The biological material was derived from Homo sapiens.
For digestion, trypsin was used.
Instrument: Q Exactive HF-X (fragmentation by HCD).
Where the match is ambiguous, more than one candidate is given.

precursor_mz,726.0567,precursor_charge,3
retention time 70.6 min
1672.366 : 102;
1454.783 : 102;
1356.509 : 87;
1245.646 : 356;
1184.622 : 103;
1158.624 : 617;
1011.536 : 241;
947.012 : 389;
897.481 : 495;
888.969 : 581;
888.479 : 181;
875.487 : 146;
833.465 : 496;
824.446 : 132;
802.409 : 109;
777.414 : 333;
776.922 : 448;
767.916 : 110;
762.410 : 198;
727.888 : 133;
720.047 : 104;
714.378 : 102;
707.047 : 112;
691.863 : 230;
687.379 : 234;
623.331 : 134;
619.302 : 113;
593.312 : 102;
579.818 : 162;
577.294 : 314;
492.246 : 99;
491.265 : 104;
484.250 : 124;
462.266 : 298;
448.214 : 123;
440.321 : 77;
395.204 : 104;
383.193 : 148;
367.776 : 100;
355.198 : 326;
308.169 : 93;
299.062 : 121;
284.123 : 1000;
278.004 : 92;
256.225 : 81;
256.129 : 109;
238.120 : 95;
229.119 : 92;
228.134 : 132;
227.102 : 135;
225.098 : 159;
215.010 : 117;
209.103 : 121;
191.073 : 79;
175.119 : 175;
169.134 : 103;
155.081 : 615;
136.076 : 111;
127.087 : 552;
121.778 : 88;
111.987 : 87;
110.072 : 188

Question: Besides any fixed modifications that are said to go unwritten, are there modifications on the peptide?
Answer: Yes, specifically carbamidomethylation on K14.

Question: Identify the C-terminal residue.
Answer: Arginine, R.

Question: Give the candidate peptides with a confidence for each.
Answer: GPEVQLVAHSPWLK[Carbamidomethyl]DSLSR
Probability correct: 90%
Other possibilities: none found

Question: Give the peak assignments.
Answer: 175.119 -> y1 | 462.266 -> y4 | 577.294 -> y5 | 762.410 -> y6 | 875.487 -> y7 | 1158.624 -> y9 | 579.818 -> y9²⁺ | 1245.646 -> y10 | 623.331 -> y10²⁺ | 691.863 -> y11²⁺ | 776.922 -> y13²⁺ | 833.465 -> y14²⁺ | 897.481 -> y15²⁺ | 947.012 -> y16²⁺ | 1011.536 -> y17²⁺ | 707.047 -> y18³⁺ | 155.081 -> b2 | 284.123 -> b3 | 383.193 -> b4 | 767.916 -> y13-H2O²⁺ | 824.446 -> y14-H2O²⁺ | 888.479 -> y15-H2O²⁺ | 888.969 -> y15-NH3²⁺ | 777.414 -> b8-NH3 | 127.087 -> a2 | 256.129 -> a3 | 355.198 -> a4 | 720.047 -> prec-H2O³⁺ | 209.103 -> internal-AH | 225.098 -> internal-HS | 227.102 -> internal-PE | 228.134 -> internal-VQ | 229.119 -> internal-EV | 308.169 -> internal-VAH | 395.204 -> internal-VAHS | 110.072 -> H immonium